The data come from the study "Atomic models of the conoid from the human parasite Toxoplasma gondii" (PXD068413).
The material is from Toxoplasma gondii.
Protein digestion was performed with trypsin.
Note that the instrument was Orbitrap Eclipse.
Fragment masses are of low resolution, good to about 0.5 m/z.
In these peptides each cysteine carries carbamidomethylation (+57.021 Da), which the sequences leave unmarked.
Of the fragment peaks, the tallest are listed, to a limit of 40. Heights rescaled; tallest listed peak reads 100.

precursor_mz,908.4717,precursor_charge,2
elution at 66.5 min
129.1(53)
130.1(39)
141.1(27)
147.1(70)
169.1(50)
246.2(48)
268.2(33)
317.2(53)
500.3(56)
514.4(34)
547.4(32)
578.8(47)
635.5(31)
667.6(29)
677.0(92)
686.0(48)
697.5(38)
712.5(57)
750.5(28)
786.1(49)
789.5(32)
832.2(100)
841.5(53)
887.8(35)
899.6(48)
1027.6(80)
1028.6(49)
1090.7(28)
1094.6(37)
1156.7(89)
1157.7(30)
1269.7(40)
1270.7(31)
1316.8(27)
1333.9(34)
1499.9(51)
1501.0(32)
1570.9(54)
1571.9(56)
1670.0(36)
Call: LRDDLVEADELTEAVK (prob. 0.99)
Elemental formula: C77H130N20O30 | Calculated monoisotopic mass: 1814.9262 Da | Error: +1.5 ppm | Explained intensity: 71% | Bond coverage: 10 of 15 | Order not fixed by the main ion series: L1-D4, L5-V6, A8-D9
Fragment ions:
129.1,y1-H2O
147.1,y1
246.2,y2
317.2,y3
500.3,b4
514.4,b9^2
547.4,y5
578.8,b10^2
635.5,b11^2
686.0,b12^2
712.5,b6
750.5,b13^2
786.1,b14^2
789.5,y7
841.5,b7
899.6,parent-H2O^2
1027.6,b9
1028.6,b9 M+1
1156.7,b10
1157.7,b10 M+1
1269.7,b11
1270.7,b11 M+1
1316.8,y12
1499.9,b13
1501.0,b13 M+1
1570.9,b14
1571.9,b14 M+1
1670.0,b15